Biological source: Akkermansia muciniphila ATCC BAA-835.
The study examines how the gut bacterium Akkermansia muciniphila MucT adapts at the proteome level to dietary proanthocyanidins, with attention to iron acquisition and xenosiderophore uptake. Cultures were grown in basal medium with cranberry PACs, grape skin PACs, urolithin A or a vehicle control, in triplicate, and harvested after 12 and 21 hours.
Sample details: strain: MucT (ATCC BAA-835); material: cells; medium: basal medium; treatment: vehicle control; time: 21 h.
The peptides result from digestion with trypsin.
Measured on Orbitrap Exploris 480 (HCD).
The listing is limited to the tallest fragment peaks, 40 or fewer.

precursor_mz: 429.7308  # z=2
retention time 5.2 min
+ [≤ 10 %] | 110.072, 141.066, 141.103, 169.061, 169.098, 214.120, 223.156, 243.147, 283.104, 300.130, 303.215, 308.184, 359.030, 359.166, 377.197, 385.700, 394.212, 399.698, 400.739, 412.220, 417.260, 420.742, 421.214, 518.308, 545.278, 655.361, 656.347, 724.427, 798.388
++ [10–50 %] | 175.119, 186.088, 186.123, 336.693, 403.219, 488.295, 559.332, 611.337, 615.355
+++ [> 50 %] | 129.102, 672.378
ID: ANNAANRK
Match probability: 0.99
Modifications: none
Elemental formula: C33H59N15O12
Share of listed intensity explained: 33%
Bonds covered: 6 of 7
Organism: Akkermansia muciniphila
Observed mass: 857.447 Da
Order not fixed by the main ion series: R7-K8
Annotation:
ion	m/z
y1-H2O+	129.102
b2-NH3+	169.061
b2+	186.088
b3-NH3+	283.104
b3+	300.130
y2+	303.215
y7-NH3++	385.700
y7++	394.212
y3+	417.260
p-NH3++	421.214
y4+	488.295
y5+	559.332
y6-NH3+	656.347
Probable second peptide in the scan: GKGPSQKR/2 at m/z 429.25, with y1+ 175.119, b2+ 186.123, b3+ 243.147, y4+ 518.308, y5+ 615.355, y6+ 672.378